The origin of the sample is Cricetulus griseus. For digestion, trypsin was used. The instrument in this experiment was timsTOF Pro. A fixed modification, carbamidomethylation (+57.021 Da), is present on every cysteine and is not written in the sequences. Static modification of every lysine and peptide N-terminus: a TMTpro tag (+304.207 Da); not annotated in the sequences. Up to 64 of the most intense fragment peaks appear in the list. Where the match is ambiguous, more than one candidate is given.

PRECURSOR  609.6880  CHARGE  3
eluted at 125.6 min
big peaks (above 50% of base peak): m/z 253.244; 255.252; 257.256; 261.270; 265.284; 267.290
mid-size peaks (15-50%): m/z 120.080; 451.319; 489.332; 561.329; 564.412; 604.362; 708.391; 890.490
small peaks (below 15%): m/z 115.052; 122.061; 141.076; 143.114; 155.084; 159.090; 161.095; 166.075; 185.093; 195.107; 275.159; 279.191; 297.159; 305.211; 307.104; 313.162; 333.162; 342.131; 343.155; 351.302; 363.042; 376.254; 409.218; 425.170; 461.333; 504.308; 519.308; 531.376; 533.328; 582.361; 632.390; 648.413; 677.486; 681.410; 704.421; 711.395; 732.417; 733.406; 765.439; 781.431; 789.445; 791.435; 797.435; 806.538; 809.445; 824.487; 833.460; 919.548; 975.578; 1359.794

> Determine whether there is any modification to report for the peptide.
None.

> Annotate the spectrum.
120.080 [immonium F] | 305.211 [tag ion] | 376.254 [b1] | 451.319 [y1] | 504.308 [b3] | 561.329 [b4] | 677.486 [y3] | 708.391 [b5] | 791.435 [b6-H2O] | 809.445 [b6]

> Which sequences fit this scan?
* AAGGFTPDELLK [near certain, 99%]

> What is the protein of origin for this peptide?
Ribosomal RNA processing 1 (Rrp1, A0A3L7IEK8), residues 43 to 54; the same sequence is also encoded elsewhere (other genes: 1).

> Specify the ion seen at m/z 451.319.
For m/z 451.319, the assignment is y1: the last residue (K), charge 1+.

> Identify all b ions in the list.
b1, b3, b4, b5 and b6.